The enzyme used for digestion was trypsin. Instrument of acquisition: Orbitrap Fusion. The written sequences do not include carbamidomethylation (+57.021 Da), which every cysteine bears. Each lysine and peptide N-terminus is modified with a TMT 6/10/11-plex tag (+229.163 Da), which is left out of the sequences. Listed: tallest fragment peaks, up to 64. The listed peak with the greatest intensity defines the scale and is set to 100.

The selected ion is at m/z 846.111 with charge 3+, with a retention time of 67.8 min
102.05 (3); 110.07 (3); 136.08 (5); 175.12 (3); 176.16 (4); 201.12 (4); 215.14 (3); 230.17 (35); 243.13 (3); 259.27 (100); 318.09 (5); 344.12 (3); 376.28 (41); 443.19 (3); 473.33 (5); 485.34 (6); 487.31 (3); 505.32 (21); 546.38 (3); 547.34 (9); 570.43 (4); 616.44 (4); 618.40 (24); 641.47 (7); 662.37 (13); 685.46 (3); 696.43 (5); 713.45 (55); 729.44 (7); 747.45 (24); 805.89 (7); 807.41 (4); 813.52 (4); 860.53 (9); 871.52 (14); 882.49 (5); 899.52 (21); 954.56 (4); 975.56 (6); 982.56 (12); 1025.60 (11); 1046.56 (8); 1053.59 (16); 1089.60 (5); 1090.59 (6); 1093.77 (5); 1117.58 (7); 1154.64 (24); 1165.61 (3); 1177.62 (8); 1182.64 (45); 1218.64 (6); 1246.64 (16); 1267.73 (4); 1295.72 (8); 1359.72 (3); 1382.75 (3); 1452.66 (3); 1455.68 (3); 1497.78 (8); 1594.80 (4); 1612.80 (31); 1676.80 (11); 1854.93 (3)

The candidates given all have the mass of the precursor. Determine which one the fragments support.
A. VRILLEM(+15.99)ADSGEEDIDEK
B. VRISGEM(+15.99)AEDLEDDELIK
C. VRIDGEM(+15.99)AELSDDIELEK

C - VRIDGEM(+15.99)AELSDDIELEK. b and y ions matched: 3 for A, 7 for B and 15 for C.

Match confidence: near certain, 99%
Peak annotations: 713.45: b4, 1182.64: b9-CH4SO, 376.28: y1, 230.17: whole tag, 1612.80: b13-CH4SO, 747.45: y4, 618.40: y3, 505.32: y2, 899.52: b6, 1246.64: b9, 1053.59: b8-CH4SO, 871.52: a6, 982.56: b7-CH4SO, 1676.80: b13, 860.53: y5, 1177.62: y8, 1497.78: b12-CH4SO, 1295.72: b10-CH4SO, 1046.56: b7, 729.44: y4-H2O, 485.34: b2, 1090.59: y7, 975.56: y6, 1218.64: a9, 882.49: b6-NH3, 318.09: int(SDD), 696.43: b4-NH3, 570.43: a3, 1854.93: b15-CH4SO, 1382.75: b11-CH4SO, 487.31: y2-H2O, 102.05: immonium E, 685.46: a4, 1359.72: b10